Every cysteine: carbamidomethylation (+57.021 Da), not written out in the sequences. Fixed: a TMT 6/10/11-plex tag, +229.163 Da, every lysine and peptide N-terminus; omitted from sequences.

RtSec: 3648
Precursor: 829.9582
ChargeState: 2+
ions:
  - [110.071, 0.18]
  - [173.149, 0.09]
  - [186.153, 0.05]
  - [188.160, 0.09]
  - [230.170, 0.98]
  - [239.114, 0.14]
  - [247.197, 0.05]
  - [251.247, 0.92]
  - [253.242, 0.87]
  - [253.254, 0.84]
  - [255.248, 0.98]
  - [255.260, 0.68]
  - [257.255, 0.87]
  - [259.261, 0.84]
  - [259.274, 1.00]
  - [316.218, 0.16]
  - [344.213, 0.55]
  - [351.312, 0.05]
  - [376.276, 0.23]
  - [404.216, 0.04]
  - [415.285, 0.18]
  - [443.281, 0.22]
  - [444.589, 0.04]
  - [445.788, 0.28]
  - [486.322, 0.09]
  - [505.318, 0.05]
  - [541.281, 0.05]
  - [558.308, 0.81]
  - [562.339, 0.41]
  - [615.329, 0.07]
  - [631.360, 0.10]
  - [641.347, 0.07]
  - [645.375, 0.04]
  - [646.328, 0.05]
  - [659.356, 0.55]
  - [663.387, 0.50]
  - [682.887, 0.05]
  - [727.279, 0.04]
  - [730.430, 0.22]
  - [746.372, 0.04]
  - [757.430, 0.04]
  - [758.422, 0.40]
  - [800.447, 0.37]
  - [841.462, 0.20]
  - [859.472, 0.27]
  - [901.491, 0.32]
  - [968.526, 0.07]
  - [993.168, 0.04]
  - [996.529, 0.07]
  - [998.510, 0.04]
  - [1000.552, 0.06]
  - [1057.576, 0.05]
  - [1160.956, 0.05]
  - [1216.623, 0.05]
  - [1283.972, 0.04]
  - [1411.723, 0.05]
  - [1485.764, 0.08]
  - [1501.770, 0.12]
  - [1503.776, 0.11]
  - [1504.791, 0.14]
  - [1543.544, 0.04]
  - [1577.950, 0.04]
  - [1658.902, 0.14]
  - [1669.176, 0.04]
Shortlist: {"NVDTVTHTGEK": "99%"}
PTMs: only the fixed ones; Share of listed intensity explained: 44%; Backbone bonds with an ion: 10 of 10; Measured neutral mass: 1657.902 Da
Ions assigned: Imm-H 110.071, whole tag 230.170, a1+ 316.218, b1+ 344.213, y1+ 376.276, a2+ 415.285, b2+ 443.281, y2+ 505.318, b3-NH3+ 541.281, b3+ 558.308, y3+ 562.339, a4+ 631.360, b4-H2O+ 641.347, y4-H2O+ 645.375, b4+ 659.356, y4+ 663.387, a5+ 730.430, b5+ 758.422, y5+ 800.447, b6-H2O+ 841.462, b6+ 859.472, y6+ 901.491, b7+ 996.529, y7+ 1000.552, parent+ 1658.902

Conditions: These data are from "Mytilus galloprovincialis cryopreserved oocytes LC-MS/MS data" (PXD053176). The biological material was derived from Mytilus galloprovincialis. The sample: material: oocytes; multiplexed conditions: seawater control, DMSO 1.5 M, ethylene glycol 1.5 M, each cryoprotectant with flash freezing or monitored slow freezing; fraction: 3. The digest was prepared with trypsin. Acquired on LTQ Orbitrap Elite.